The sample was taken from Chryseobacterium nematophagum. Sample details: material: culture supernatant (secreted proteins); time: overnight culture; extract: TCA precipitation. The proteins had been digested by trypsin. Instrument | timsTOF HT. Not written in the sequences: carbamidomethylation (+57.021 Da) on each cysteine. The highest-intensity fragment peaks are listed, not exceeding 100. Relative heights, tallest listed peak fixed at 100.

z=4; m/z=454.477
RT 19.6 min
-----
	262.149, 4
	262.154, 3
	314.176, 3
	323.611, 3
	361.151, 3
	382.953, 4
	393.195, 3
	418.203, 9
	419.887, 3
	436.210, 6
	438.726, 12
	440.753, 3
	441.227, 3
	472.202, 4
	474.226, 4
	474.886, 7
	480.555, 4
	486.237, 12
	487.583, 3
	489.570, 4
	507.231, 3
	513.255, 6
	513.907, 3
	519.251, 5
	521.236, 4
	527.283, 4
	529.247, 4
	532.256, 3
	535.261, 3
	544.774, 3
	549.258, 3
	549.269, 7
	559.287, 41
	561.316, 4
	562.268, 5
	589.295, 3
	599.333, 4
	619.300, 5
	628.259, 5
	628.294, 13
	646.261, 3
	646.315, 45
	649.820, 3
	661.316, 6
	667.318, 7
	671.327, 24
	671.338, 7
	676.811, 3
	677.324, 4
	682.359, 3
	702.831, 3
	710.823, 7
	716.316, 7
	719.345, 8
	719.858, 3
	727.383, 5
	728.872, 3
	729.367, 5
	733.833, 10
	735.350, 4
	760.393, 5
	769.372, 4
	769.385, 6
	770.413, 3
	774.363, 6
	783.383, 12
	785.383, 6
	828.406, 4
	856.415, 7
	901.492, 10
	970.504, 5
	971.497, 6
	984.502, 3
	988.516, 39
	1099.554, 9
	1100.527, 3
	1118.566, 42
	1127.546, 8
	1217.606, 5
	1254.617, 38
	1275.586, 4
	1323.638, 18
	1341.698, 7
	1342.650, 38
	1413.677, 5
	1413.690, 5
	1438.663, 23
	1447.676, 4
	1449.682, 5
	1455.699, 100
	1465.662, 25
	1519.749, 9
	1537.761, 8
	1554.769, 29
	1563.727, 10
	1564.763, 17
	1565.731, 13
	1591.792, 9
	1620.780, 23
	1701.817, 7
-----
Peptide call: IM(+15.99)VNSHESVRPTGESR (secure)
PTMs: oxidation on M2 | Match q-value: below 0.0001 | Neutral mass: 1813.879 Da | Order not shown by the fragments: T12-E14, S15-R16
Assignments: y13 1455.699, y6 646.315, y10²⁺ 559.287, y9 988.516, y11 1254.617, y14 1554.769, y12²⁺ 671.327, y13-NH3 1438.663, y12-H2O 1323.638, y6-H2O 628.294, y8 901.492, y10-H2O 1099.554, y13-H2O²⁺ 719.345, y14-NH3 1537.761, y15 1701.817, y7-NH3 785.383, y9-NH3 971.497, y11-NH3²⁺ 619.300, y9-H2O 970.504, y14-NH3²⁺ 769.372, y2 262.149, internal-PTGES 472.202, y5 549.258, y7-NH3²⁺ 393.195, b9²⁺ 507.231, y10-NH3 1100.527, internal-M(+15.99)VN 361.151